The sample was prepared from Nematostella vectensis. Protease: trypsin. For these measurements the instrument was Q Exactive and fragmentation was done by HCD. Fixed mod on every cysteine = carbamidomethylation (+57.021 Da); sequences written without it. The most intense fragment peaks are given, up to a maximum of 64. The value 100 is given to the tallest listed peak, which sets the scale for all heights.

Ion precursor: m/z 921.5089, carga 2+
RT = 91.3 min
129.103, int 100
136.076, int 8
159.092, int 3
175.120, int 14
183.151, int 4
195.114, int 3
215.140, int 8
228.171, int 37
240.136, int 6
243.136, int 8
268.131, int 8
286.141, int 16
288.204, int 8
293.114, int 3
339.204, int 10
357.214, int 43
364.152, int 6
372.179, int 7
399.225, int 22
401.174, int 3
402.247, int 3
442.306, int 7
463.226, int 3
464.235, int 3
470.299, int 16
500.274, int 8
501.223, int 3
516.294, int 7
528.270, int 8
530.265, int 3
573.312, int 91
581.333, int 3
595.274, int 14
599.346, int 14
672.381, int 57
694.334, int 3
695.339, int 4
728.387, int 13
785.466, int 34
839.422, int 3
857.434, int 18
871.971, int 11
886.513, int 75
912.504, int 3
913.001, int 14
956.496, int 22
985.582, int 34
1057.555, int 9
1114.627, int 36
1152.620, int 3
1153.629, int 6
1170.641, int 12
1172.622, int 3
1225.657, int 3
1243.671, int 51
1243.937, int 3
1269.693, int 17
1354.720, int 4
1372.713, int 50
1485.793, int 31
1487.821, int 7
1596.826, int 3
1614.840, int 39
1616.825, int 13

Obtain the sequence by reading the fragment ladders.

The precursor sits at m/z 921.5089 with charge 2+, so the neutral mass is 1841.003 Da.

Stepping through the y ions from the C-terminus, beginning from water plus a proton (19.018):
y1 175.120: +156.102 = R
y2 288.204: +113.084 = L/I
y3 402.247: +114.043 = N
y4 516.294: +114.047 = N
y5 573.312: +57.018 = G
y6 672.381: +99.069 = V
y7 785.466: +113.085 = L/I
y8 886.513: +101.047 = T
y9 985.582: +99.069 = V
y10 1114.627: +129.045 = E
y11 1243.671: +129.044 = E
y12 1372.713: +129.042 = E
y13 1485.793: +113.080 = L/I
y14 1614.840: +129.047 = E
MH+ minus the last y ion: 227.17 = tentatively K + V, order unknown

The b ions, taken from the N-terminus, build up from a proton (1.007):
b2 228.171: +227.164 = tentatively K + V, order unknown
b3 357.214: +129.043 = E
b4 470.299: +113.085 = L/I
b5 599.346: +129.047 = E
b6 728.387: +129.041 = E
b7 857.434: +129.047 = E
b8 956.496: +99.062 = V
b9 1057.555: +101.059 = T
b11 1269.693: +212.138 = tentatively L/I + V, order unknown

These steps get as far as [227.164 Da]ELEEEVTLVGNNLR, leaving the gaps open. Mass does not tell L from I, so L stands for either.

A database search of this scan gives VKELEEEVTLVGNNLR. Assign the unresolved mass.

227.164 = VK (calculated 227.163)
Peptide mass: 1840.989 Da (calculated).

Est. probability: 99%
Annotation: 175.120 (y1) | 215.140 (internal TL) | 228.171 (b2) | 243.136 (internal EL) | 288.204 (y2) | 339.204 (b3-H2O) | 357.214 (b3) | 372.179 (internal ELE) | 402.247 (y3) | 442.306 (a4) | 470.299 (b4) | 500.274 (internal KELE) | 501.223 (internal ELEE) | 516.294 (y4) | 573.312 (y5) | 581.333 (b5-H2O) | 599.346 (b5) | 672.381 (y6) | 728.387 (b6) | 785.466 (y7) | 839.422 (b7-H2O) | 857.434 (b7) | 871.971 (y15++) | 886.513 (y8) | 912.504 (prec-H2O++) | 913.001 (prec-NH3++) | 956.496 (b8) | 985.582 (y9) | 1057.555 (b9) | 1114.627 (y10) | 1152.620 (b10-H2O) | 1225.657 (y11-H2O) | 1243.671 (y11) | 1269.693 (b11) | 1372.713 (y12) | 1485.793 (y13) | 1596.826 (y14-H2O) | 1614.840 (y14)